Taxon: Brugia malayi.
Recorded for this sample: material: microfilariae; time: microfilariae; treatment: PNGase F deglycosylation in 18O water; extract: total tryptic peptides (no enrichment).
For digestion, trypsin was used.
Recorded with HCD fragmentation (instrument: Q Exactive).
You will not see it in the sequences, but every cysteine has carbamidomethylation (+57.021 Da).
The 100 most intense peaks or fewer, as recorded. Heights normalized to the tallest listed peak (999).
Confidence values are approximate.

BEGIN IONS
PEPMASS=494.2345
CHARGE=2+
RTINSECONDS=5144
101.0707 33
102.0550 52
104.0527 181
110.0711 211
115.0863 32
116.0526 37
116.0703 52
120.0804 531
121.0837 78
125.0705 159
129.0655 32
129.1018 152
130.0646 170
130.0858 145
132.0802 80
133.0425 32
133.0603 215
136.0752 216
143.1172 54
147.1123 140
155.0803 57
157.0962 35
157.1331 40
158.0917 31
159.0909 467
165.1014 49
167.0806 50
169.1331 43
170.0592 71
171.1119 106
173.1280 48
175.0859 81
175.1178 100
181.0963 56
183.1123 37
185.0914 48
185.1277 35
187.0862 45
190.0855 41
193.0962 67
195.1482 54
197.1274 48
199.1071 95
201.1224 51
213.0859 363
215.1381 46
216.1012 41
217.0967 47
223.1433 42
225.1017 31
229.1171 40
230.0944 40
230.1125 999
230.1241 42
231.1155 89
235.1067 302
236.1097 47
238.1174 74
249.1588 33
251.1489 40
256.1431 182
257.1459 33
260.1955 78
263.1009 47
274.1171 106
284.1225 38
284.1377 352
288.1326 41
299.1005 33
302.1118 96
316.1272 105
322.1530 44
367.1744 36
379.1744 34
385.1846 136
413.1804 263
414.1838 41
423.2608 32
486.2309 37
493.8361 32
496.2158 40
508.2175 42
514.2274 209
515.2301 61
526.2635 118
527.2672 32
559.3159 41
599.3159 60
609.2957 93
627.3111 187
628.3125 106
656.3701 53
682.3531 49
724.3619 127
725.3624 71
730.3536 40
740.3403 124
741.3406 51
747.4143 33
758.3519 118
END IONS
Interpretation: TPWELMPN
Conf.: confident
PTMs: none | Chemical formula: C45H66N10O13S | Theoretical neutral mass: 986.4532 Da | Bond coverage: 6 of 7 | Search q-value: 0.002 | Taxon: Brugia malayi | Precursor neutral mass: 986.454 Da | Order taken from the database: T1-P2
Explained peaks:
133.0603 → y1
230.1125 → y2
199.1071 → b2
385.1846 → b3
514.2274 → b4
627.3111 → b5
758.3519 → b6
213.0859 → y2-NH3
181.0963 → b2-H2O
367.1744 → b3-H2O
496.2158 → b4-H2O
609.2957 → b5-H2O
740.3403 → b6-H2O
171.1119 → a2
486.2309 → a4
599.3159 → a5
730.3536 → a6
413.1804 → int PWE
526.2635 → int PWEL
102.0550 → imm. E
104.0527 → imm. M
159.0909 → imm. W
231.1155 → y2 isotope
414.1838 → int PWE isotope
515.2301 → b4 isotope
527.2672 → int PWEL isotope
628.3125 → b5 isotope
741.3406 → b6-H2O isotope